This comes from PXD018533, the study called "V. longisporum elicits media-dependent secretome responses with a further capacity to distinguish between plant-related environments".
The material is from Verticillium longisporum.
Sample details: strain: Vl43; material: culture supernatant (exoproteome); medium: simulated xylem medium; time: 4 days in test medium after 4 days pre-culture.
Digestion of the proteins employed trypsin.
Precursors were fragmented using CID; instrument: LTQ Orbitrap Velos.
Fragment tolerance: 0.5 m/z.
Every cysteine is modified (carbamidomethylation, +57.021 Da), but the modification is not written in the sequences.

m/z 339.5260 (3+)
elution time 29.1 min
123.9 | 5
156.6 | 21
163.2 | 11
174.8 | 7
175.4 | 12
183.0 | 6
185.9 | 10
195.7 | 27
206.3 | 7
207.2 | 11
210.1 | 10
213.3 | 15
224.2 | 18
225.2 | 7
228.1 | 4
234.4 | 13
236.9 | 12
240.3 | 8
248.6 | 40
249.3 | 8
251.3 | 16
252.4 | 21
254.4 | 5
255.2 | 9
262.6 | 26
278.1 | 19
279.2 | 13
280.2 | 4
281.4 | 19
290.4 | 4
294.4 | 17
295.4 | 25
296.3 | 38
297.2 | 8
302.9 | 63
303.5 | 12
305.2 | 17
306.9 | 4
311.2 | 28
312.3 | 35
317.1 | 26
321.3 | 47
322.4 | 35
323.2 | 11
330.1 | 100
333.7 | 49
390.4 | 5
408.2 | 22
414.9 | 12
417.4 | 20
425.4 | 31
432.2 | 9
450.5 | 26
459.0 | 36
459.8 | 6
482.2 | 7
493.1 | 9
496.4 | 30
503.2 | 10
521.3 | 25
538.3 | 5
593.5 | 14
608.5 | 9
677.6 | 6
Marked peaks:
312.3,y2 +HR
156.6,y2^2
425.4,y3 +L
213.3,y3^2
496.4,y4 +A
248.6,y4^2
305.2,y5^2 +I
408.2,b3 +(fo)-HEL
521.3,b4 +I
252.4,b4-H2O^2
333.7,parent-H2O^3
Match: (fo)-HELIALHR (fair)
Neutral mass: 1015.556 Da